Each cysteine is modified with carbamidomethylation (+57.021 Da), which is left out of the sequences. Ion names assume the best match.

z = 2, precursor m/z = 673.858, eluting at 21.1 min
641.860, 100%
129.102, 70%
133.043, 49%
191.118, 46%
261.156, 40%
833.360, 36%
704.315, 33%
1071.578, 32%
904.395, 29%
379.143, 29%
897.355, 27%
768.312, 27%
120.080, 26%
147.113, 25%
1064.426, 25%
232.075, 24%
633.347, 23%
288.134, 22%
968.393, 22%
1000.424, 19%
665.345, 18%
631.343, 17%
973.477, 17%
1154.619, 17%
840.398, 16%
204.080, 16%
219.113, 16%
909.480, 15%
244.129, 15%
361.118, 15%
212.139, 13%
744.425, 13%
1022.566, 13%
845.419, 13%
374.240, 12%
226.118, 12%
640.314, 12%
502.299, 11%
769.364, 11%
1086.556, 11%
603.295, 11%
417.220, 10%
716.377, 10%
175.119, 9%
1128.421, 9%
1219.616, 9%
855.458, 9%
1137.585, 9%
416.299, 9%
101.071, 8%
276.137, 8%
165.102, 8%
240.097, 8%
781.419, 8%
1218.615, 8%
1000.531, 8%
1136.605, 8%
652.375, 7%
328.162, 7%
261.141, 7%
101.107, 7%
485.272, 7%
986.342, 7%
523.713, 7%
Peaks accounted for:
| m/z | ion |
|---|---|
| 147.113 | y1 |
| 261.156 | y2 |
| 374.240 | y3 |
| 502.299 | y4 |
| 631.343 | y5 |
| 744.425 | y6 |
| 1071.578 | y9 |
| 1218.615 | y10 |
| 276.137 | b2 |
| 603.295 | b5 |
| 716.377 | b6 |
| 845.419 | b7 |
| 973.477 | b8 |
| 1086.556 | b9 |
| 129.102 | y1-H2O |
| 244.129 | y2-NH3 |
| 485.272 | y4-NH3 |
| 855.458 | y7-NH3 |
| 1154.619 | y10-CH4SO |
| 212.139 | b2-CH4SO |
| 652.375 | b6-CH4SO |
| 781.419 | b7-CH4SO |
| 909.480 | b8-CH4SO |
| 1022.566 | b9-CH4SO |
| 1136.605 | b10-CH4SO |
| 101.107 | a1 |
| 641.860 | precursor-CH4SO++ |
| 665.345 | precursor-NH3++ |
| 328.162 | internal AQQ |
| 101.071 | imm. Q |
| 1219.616 | y10 13C |
Best candidate: KM[Oxidation]AQQIEQLNK
Estimated confidence: almost certain, 99%
Modifications: oxidation on M2; Calculated mass: 1345.7024 Da; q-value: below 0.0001; Measured neutral mass: 1345.701 Da; Order taken from the database: A3-Q5
Probable second peptide in the scan: AFCAEGM[Oxidation]M[Oxidation]NQR/2 at m/z 673.77, with y1 175.119, b2 219.113, b3 379.143, y3 417.220, y6 768.312, y7 897.355, y8 968.393, y9 1128.421

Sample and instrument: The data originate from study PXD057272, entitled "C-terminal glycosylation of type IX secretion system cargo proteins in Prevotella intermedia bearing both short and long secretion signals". Material from Prevotella intermedia ATCC 25611 = DSM 20706 was analysed. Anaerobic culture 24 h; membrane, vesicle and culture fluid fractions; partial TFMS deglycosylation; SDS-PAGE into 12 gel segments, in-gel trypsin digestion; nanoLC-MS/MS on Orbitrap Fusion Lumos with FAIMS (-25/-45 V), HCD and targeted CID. Conditions of this sample: strain: ATCC 25611; medium: brain-heart infusion and tryptic soy broth with hemin, vitamin K and cysteine; time: 24 h growth. Digestion enzyme: trypsin. Note that the instrument was Orbitrap Fusion Lumos.